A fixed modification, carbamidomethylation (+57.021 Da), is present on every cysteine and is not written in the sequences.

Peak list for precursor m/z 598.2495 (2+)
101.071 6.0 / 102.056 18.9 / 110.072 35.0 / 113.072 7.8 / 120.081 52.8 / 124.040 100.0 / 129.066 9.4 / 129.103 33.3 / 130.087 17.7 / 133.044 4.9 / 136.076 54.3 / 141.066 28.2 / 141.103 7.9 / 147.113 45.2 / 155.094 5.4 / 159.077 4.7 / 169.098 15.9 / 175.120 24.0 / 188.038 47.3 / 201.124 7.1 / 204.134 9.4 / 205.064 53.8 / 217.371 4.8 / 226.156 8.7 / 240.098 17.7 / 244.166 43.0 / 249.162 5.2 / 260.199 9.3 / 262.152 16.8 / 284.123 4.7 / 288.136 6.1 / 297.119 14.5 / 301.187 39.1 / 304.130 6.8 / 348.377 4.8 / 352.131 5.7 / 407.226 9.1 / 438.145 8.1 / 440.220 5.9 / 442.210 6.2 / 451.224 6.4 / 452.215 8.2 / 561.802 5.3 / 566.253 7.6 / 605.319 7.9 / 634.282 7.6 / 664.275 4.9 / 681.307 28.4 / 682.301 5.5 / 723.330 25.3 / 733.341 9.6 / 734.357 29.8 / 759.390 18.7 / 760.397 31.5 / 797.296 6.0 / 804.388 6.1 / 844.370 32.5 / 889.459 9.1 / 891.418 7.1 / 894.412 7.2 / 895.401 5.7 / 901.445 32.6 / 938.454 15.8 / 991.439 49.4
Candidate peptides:
- GM[+15.9949]FYNCYPK, almost certain
Explained intensity: 42%
Bonds covered: 6 of 8
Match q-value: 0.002
Order not shown by the fragments: G1-M2, N5-C6
Annotation:
- 136.076: immonium Y
- 205.064: b2
- 120.081: immonium F
- 991.439: y7
- 147.113: y1
- 244.166: y2
- 129.103: y1-H2O
- 844.370: y6
- 681.307: y5
- 141.066: b2-CH4SO
- 130.087: y1-NH3
- 407.226: y3
- 226.156: y2-H2O
- 438.145: internal YNC
- 566.253: parent-CH4SO++
- 288.136: b3-CH4SO
- 352.131: b3
- 133.044: immonium C(cam)
- 664.275: y5-NH3
Probably co-isolated: SPSPAPADPAPAVQEDSR, charge 3, m/z 597.96; its peaks: y1 175.120, y2 262.152, y5 634.282, b8 723.330, y7 804.388, b10 891.418, y8 901.445

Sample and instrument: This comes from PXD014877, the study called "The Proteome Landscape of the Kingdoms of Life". Conditions of this sample: organism: Gallus gallus; fraction: high-pH fraction 7. Digestion of the proteins employed trypsin. Precursors were fragmented using HCD; instrument: Q Exactive.